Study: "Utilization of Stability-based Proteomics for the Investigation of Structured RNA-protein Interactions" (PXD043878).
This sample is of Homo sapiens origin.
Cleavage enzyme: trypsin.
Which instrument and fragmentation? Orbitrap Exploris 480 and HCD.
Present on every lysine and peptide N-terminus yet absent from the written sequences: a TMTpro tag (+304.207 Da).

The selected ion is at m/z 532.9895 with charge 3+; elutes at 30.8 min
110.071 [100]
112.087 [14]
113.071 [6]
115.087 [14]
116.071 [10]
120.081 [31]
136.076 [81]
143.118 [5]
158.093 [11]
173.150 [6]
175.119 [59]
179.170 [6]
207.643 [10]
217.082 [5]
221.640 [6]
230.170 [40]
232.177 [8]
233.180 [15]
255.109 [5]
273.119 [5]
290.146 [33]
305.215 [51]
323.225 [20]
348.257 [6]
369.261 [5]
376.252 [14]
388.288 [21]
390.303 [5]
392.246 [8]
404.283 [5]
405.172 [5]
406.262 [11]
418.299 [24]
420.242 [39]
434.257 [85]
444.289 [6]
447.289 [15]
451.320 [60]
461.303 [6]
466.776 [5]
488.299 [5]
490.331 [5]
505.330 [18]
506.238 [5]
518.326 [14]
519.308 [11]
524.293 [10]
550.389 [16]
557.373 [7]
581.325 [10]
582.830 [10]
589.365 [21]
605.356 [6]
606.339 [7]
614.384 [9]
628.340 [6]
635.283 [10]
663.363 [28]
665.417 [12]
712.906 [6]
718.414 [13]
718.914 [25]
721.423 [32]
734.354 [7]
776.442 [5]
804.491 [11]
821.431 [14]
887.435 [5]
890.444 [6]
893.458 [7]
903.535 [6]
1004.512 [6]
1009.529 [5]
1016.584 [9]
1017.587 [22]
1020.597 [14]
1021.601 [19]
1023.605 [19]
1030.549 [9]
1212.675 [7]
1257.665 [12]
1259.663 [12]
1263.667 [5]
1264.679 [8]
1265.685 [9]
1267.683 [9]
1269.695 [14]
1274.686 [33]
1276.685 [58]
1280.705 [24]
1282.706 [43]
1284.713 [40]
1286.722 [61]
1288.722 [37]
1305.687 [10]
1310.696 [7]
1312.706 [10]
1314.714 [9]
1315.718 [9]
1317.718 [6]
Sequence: DVSGLRDVK
P(correct): 0.90
Next best: none found
Molecular formula: C57[13C]14H123N15[15N]4O21 | Theoretical neutral mass: 1595.9492 Da | Precursor error: -1.6 ppm | Bond coverage: 8 of 8 | Organism: Homo sapiens | Measured neutral mass: 1595.947 Da | Stretches of unproven order: none
Fragment matches: immonium R-17 = 112.087 | tag ion = 305.215 | a1 = 392.246 | b1 = 420.242 | y1 = 451.320 | b6^2 = 466.776 | b2 = 519.308 | b7^2 = 524.293 | y2 = 550.389 | y8^2 = 589.365 | b3 = 606.339 | b4 = 663.363 | y3 = 665.417 | b5 = 776.442 | y4-17 = 804.491 | b7-17 = 1030.549